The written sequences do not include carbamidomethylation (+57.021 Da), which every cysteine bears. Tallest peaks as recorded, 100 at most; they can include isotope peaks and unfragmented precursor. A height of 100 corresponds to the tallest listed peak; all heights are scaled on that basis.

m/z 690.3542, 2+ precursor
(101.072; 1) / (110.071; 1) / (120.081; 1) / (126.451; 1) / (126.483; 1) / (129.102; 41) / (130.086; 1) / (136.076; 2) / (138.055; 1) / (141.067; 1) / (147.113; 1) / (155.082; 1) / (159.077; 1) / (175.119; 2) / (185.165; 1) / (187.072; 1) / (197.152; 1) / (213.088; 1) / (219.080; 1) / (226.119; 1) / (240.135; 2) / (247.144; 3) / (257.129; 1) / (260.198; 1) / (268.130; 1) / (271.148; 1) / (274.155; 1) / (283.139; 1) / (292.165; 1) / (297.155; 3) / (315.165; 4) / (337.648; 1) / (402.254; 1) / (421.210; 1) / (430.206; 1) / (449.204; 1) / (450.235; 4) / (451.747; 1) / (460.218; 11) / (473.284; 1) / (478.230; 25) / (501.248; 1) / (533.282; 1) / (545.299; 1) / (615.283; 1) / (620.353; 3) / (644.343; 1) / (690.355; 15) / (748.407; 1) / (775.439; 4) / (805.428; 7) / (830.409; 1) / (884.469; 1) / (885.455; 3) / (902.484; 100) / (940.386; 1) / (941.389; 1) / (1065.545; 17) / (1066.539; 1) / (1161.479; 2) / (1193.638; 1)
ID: GEKYPGQFANLR 0.99
Calculated mass: 1378.6993 Da; Share of listed intensity explained: 75%; Backbone bonds with an ion: 8 of 11; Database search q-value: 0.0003; Source protein: 4-aminobutyrate aminotransferase (SMACR_01953, A0A8S8ZN27); Organism: Sordaria macrospora; Observed mass: 1378.694 Da; Peptide ends: one end was not made by the enzyme; Order taken from the database: G1-E2, A9-L11
Annotated peaks: 101.072: Imm-Q; 120.081: Imm-F; 136.076: Imm-Y; 155.082: internal PG; 159.077: a2; 175.119: y1; 187.072: b2; 283.139: internal PGQ; 292.165: internal KY; 297.155: b3-H2O; 315.165: b3; 421.210: internal EKY; 430.206: internal PGQF; 450.235: a4; 451.747: y8++; 460.218: b4-H2O; 473.284: y4; 478.230: b4; 501.248: internal PGQFA; 533.282: y9++; 615.283: b6-NH3; 620.353: y5; 690.355: prec++; 748.407: y6; 805.428: y7; 885.455: y8-NH3; 902.484: y8; 1065.545: y9; 1193.638: y10

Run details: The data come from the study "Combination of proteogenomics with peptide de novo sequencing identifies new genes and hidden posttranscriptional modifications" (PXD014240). Sample origin: Sordaria macrospora. Sample conditions: strain: R19027 (wild type); genotype: wild type; genome: PRJNA391581; material: mycelium; time: 7 days; medium: BMM liquid medium; method: trypsin digestion, pH 8. The proteins underwent trypsin digestion.